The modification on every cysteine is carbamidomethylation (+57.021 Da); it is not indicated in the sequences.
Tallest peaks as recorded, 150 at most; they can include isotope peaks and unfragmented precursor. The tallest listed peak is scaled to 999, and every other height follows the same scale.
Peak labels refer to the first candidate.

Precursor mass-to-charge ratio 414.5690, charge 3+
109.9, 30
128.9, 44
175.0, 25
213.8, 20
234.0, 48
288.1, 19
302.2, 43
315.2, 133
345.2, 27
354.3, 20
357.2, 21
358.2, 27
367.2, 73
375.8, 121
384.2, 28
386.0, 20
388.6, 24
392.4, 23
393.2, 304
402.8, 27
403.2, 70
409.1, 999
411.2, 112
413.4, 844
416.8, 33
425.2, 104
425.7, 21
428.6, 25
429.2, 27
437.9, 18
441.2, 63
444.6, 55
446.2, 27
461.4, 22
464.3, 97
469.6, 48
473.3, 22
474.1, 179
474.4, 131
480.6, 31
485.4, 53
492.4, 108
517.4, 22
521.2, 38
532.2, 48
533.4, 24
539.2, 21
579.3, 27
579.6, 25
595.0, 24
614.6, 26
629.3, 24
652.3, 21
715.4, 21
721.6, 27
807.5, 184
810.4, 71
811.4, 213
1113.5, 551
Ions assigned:
- y3 +AFR, 393.2
- y4 +V, 492.4
- y5 +H, 629.3
- y8++ +GIQ, 464.3
- y10 +GE, 1113.5
- b5, 485.4
- b7++ +QH, 375.8
- b8++ +V, 425.2
- y4-H2O, 474.1
- b3 or y5++, 315.2
Suggested sequence: KGEGIQHVAFR - 98%
Chemical formula: C55H88N18O15; Precursor mass error: +14.1 ppm; Explained intensity: 30%; Backbone bonds with an ion: 6 of 10; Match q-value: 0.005; Protein: Methylmalonyl-CoA epimerase (mce, A0A975BNC6); Order taken from the database: G2-E3, G4-I5, A9-R11

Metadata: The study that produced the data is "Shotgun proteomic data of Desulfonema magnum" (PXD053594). The sample material stems from Desulfonema magnum str. Montpellier. Recorded for this sample: material: cells; medium: phenylacetate; extract: whole-cell lysate, in-solution tryptic digest (shotgun). The enzyme used for digestion was trypsin. Measured on Bruker Daltonics amaZon series. Fragment masses are of low resolution, good to about 0.5 m/z.